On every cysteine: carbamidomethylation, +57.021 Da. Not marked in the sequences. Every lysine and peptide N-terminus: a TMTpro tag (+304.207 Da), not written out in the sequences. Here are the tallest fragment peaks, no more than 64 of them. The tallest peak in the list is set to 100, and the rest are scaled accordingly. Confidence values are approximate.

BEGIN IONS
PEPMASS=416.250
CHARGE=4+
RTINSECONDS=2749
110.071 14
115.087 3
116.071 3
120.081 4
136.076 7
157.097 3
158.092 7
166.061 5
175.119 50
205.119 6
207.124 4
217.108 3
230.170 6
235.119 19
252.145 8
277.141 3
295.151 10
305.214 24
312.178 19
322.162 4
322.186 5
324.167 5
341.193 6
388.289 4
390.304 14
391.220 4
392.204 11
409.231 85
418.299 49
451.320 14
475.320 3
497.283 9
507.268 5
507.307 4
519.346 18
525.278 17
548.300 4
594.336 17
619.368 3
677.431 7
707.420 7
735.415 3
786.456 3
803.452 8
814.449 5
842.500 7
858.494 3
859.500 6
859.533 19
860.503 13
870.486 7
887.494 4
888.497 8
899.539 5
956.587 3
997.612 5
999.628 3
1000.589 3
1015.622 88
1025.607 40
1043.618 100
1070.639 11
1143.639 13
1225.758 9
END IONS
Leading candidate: LTPSRPSPLPHR
Match confidence: near certain, 99%
Competing matches: none in contention
Chemical formula: C68[13C]7H125N21[15N]2O19
Monoisotopic mass: 1660.9698 Da
Explained intensity: 74%
Backbone bonds with an ion: 8 of 11
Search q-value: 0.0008
Taxon: Mus musculus
Precursor neutral mass: 1660.971 Da
Residues the ladder does not order: P3-R5, P8-L9
Fragment assignments:
b7 1043.618
a7 1015.622
y3 409.231
y1 175.119
b1 418.299
b7-H2O 1025.607
intact tag 305.214
b5 859.533
int(PH) 235.119
y2 312.178
b2 519.346
int(PSRPS) 525.278
a1 390.304
imm(H) 110.071
y10 1143.639
y3-NH3 392.204
y2-NH3 295.151
y7 803.452
y1-NH3 158.092
b5-NH3 842.500
y3^2 205.119
int(PSR) 341.193
int(PH-CO) 207.124
y3-H2O 391.220
b6 956.587
y5 619.368

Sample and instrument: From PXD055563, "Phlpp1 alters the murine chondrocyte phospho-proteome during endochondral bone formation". The sample was taken from Mus musculus. Sample conditions: material: chondrocytes; extract: total protein (unenriched); fraction: 09. Protein digestion was performed with trypsin. Instrument used: Orbitrap Fusion Lumos.